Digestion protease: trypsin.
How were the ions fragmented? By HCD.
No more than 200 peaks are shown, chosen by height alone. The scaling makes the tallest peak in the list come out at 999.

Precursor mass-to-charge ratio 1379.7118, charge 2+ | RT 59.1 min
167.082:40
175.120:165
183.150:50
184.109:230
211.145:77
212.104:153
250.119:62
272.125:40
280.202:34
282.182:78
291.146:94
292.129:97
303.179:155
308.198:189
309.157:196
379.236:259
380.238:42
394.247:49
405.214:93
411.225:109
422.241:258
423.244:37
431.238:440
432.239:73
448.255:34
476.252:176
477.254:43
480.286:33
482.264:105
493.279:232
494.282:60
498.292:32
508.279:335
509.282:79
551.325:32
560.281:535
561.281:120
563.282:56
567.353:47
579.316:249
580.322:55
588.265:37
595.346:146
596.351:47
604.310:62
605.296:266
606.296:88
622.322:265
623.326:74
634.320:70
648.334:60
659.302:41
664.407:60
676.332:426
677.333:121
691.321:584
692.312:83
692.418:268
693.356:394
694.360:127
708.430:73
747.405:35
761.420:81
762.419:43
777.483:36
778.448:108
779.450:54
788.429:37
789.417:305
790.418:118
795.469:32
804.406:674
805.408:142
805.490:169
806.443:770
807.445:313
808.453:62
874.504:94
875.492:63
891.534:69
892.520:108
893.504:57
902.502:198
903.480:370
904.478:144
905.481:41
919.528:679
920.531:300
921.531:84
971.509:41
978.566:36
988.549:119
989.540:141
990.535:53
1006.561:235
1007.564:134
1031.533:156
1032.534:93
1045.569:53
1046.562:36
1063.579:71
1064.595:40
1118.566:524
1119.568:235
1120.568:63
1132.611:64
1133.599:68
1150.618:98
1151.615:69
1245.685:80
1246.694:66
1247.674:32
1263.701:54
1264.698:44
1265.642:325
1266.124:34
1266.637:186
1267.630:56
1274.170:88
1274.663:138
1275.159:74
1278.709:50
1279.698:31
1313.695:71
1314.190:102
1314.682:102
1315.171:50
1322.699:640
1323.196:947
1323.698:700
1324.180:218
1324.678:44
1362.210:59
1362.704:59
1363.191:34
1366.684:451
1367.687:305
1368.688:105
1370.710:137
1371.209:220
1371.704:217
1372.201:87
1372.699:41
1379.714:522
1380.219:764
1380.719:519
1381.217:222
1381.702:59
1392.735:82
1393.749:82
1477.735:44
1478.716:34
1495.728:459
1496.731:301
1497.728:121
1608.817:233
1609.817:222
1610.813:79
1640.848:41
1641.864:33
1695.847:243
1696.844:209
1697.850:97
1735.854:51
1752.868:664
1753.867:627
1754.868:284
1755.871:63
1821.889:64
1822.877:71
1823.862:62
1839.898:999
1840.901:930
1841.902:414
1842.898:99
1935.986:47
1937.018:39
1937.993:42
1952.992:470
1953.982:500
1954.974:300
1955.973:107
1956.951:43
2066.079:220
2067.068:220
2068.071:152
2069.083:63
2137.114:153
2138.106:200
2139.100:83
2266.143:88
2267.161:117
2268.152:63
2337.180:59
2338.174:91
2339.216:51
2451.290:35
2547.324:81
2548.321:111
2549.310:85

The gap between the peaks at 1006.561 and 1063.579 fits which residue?
The residue mass of glycine (G) is 57.021, which matches the gap of 57.018.

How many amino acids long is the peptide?
25 residues in total.

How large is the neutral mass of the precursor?
First m/z − 1.00728, then × 2: 2757.409 Da.

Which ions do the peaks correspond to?
175.120 [y1]; 303.179 [y2]; 431.238 [y3]; 560.281 [y4]; 691.321 [y5]; 804.406 [y6]; 903.480 [y7]; 1031.533 [y8]; 1118.566 [y9]; 1265.642 [y10]; 1366.684 [y11]; 1495.728 [y12]; 1608.817 [y13]; 1695.847 [y14]; 1752.868 [y15]; 1839.898 [y16]; 1952.992 [y17]; 2066.079 [y18]; 2137.114 [y19]; 2266.143 [y20]; 2337.180 [y21]; 2547.324 [y23]; 1274.170 [y23^2]; 1322.699 [y24^2]; 212.104 [b2]; 309.157 [b3]; 422.241 [b4]; 493.279 [b5]; 622.322 [b6]; 693.356 [b7]; 806.443 [b8]; 919.528 [b9]; 1006.561 [b10]; 1063.579 [b11]; 1150.618 [b12]; 1263.701 [b13]; 1392.735 [b14]; 1640.848 [b16]; 1735.854 [y15-17]; 1821.889 [y16-18]; 1313.695 [y24-18^2]; 291.146 [b3-18]; 292.129 [b3-17]; 405.214 [b4-17]; 476.252 [b5-17]; 604.310 [b6-18]; 605.296 [b6-17]; 676.332 [b7-17]; 788.429 [b8-18]; 789.417 [b8-17]; 902.502 [b9-17]; 988.549 [b10-18]; 989.540 [b10-17]; 1045.569 [b11-18]; 1132.611 [b12-18]; 1245.685 [b13-18]; 1937.018 [b19-18]; 1937.993 [b19-17]; 184.109 [a2]; 394.247 [a4]; 778.448 [a8]; 891.534 [a9]; 978.566 [a10]; 1370.710 [parent-18^2]; 1379.714 [parent^2]; 183.150 [internal-PL-28]; 211.145 [internal-PL]; 272.125 [internal-AEA]; 282.182 [internal-PLA]; 308.198 [internal-PPL]; 379.236 [internal-PPLA]; 411.225 [internal-PLAE]; 482.264 [internal-PLAEA]; 508.279 [internal-PPLAE]; 579.316 [internal-PPLAEA]; 595.346 [internal-PLAEAL]; 380.238 [internal-PPLA+i]; 423.244 [b4+i]; 432.239 [y3+i]; 477.254 [b5-17+i]; 494.282 [b5+i]; 509.282 [internal-PPLAE+i]; 561.281 [y4+i]; 580.322 [internal-PPLAEA+i]; 596.351 [internal-PLAEAL+i]; 606.296 [b6-17+i]; 623.326 [b6+i]; 677.333 [b7-17+i]; 694.360 [b7+i]; 779.450 [a8+i]; 790.418 [b8-17+i]; 805.408 [y6+i]; 807.445 [b8+i]; 808.453 [b8+2i]; 904.478 [y7+i]; 905.481 [y7+2i]; 920.531 [b9+i]; 921.531 [b9+2i]; 1007.564 [b10+i]; 1032.534 [y8+i]; 1119.568 [y9+i]; 1120.568 [y9+2i]; 1151.615 [b12+i]; 1246.694 [b13-18+i]; 1264.698 [b13+i]; 1266.637 [y10+i]; 1267.630 [y10+2i]; 1274.663 [y23^2+i]; 1275.159 [y23^2+2i]; 1314.190 [y24-18^2+i]; 1314.682 [y24-18^2+2i]; 1323.196 [y24^2+i]; 1323.698 [y24^2+2i]; 1367.687 [y11+i]; 1368.688 [y11+2i]; 1371.209 [parent-18^2+i]; 1371.704 [parent-18^2+2i]; 1372.201 [parent-18^2+3i]; 1380.219 [parent^2+i]; 1380.719 [parent^2+2i]; 1381.217 [parent^2+3i]; 1393.749 [b14+i]; 1496.731 [y12+i]; 1497.728 [y12+2i]; 1609.817 [y13+i]; 1610.813 [y13+2i]; 1641.864 [b16+i]; 1696.844 [y14+i]; 1697.850 [y14+2i]; 1753.867 [y15+i]; 1754.868 [y15+2i]; 1755.871 [y15+3i]; 1822.877 [y16-18+i]; 1840.901 [y16+i]; 1841.902 [y16+2i]; 1842.898 [y16+3i]; 1953.982 [y17+i]; 1954.974 [y17+2i]; 1955.973 [y17+3i]; 2067.068 [y18+i]; 2068.071 [y18+2i]; 2069.083 [y18+3i]; 2138.106 [y19+i]; 2139.100 [y19+2i]; 2267.161 [y20+i]; 2268.152 [y20+2i]; 2338.174 [y21+i]; 2548.321 [y23+i]; 2549.310 [y23+2i]

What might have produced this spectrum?
NPPLAEALLSGSLETFSQVLMEQQR (prob. 99%)

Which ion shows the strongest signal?
For m/z 1839.898, the assignment is y16: the last 16 residues (SGSLETFSQVLMEQQR), charge 1+.